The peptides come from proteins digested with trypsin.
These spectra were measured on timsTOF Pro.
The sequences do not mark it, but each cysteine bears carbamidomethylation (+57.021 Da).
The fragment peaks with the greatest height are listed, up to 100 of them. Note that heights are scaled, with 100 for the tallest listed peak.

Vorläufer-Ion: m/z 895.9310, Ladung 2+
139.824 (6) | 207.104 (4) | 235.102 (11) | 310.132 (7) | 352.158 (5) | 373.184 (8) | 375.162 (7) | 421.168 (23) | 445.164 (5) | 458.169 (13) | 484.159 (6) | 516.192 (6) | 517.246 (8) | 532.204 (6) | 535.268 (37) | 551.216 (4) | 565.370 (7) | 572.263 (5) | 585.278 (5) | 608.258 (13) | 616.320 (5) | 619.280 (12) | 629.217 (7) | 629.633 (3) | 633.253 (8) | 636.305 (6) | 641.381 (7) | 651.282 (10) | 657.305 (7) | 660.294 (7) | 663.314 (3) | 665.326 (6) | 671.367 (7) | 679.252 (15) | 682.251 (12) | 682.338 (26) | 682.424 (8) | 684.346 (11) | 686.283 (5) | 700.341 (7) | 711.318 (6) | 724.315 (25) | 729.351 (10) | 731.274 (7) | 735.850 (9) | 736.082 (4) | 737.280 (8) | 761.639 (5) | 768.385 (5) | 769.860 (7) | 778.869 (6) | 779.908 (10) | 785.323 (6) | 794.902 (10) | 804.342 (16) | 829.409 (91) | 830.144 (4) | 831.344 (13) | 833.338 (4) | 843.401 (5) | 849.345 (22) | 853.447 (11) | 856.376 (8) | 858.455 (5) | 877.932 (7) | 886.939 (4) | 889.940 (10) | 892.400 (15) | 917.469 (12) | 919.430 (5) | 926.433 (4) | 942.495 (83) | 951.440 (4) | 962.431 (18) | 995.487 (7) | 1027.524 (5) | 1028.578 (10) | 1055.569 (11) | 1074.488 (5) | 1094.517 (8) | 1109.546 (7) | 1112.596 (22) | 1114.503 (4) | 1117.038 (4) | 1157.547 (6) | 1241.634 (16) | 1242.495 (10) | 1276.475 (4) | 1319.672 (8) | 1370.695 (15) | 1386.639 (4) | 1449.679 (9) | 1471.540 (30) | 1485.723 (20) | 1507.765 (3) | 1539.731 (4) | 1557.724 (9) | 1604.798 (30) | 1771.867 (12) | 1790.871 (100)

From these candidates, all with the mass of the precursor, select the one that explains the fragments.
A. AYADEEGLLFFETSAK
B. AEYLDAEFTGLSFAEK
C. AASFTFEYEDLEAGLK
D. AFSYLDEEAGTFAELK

A, peptide AYADEEGLLFFETSAK. Compare the matched b and y ions: 13 for A, 0 for B, 1 for C and 2 for D.

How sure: fairly confident, 90%
Fragment matches: 829.409: y7, 942.495: y8, 535.268: y5, 682.338: y6, 421.168: b4, 849.345: b8, 1112.596: y10, 1485.723: y13, 962.431: b9, 1241.634: y11, 679.252: b6, 1370.695: y12, 831.344: b8-H2O, 1055.569: y9, 235.102: b2, 769.860: y14-H2O²⁺, 532.204: b5-H2O, 778.869: y14²⁺, 1539.731: y14-NH3